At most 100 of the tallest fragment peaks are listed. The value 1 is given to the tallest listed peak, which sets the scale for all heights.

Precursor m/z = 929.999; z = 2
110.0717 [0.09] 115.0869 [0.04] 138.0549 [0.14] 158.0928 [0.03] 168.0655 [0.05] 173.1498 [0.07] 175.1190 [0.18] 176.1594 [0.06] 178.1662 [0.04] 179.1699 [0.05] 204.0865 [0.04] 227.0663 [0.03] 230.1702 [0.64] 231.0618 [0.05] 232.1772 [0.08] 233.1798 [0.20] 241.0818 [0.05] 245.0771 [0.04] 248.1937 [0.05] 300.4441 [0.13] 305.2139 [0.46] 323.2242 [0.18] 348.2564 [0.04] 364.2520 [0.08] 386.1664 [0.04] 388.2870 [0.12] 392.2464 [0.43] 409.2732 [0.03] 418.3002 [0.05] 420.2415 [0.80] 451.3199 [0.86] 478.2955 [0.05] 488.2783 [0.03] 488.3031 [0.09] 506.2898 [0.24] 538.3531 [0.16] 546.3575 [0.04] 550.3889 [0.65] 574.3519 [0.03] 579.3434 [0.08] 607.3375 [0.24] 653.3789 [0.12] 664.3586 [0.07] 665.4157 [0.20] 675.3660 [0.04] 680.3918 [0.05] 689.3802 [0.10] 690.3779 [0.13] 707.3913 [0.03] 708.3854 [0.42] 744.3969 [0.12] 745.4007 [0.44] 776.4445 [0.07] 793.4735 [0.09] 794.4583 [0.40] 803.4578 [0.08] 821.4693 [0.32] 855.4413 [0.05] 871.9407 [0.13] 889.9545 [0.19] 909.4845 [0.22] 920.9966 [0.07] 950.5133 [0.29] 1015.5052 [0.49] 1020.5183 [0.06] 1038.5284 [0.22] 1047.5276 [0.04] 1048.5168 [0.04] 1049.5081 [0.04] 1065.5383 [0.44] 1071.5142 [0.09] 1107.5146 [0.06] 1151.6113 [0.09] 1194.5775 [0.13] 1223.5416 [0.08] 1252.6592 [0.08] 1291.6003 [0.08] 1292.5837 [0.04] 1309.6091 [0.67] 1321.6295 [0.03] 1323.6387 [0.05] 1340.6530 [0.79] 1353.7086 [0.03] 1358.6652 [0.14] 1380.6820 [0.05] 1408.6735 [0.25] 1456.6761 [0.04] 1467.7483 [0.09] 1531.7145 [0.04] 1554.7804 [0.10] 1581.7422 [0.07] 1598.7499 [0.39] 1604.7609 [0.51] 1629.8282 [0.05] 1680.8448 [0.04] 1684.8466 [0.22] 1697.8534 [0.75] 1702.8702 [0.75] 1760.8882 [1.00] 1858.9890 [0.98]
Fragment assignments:
1858.99,p
451.32,y1
1309.61,b9
550.39,y2
305.21,tag ion
1065.54,b7
392.25,b1
708.39,b4
794.46,y4
821.47,b5
950.51,b6
1408.67,b10
607.34,b3
506.29,b2
1038.53,y6
909.48,y5
665.42,y3
1194.58,b8
690.38,b4-H2O
1151.61,y7
793.47,a5
1467.75,y10
1252.66,y8
803.46,b5-H2O
579.34,a3
364.25,a1
1291.60,b9-H2O
921.00,p-H2O^2
776.44,y4-H2O
1020.52,y6-H2O
478.30,a2
680.39,a4
1380.68,a10
1292.58,b9-NH3
1047.53,b7-H2O
1048.52,b7-NH3
488.28,b2-H2O
1353.71,y9
Call: [TMTpro]-SNTTIEDEDVK[TMTpro]
Probability correct: 99%
Other contenders: nothing close
Modifications: a TMTpro tag on the N-terminus and a TMTpro tag on K11 | Calculated monoisotopic mass: 1857.9817 Da | Intensity explained: 45% | Bonds covered: 10 of 10 | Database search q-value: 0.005 | Taxon: Homo sapiens | Order not shown by the fragments: none

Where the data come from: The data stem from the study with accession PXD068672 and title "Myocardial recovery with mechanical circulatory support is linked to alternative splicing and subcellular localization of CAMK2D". Source organism: Homo sapiens. Recorded for this sample: material: left ventricular myocardium. The peptides result from digestion with trypsin. Spectra from Q Exactive HF-X. Fragment m/z values are singly charged equivalents where a charge could be assigned, and as recorded otherwise.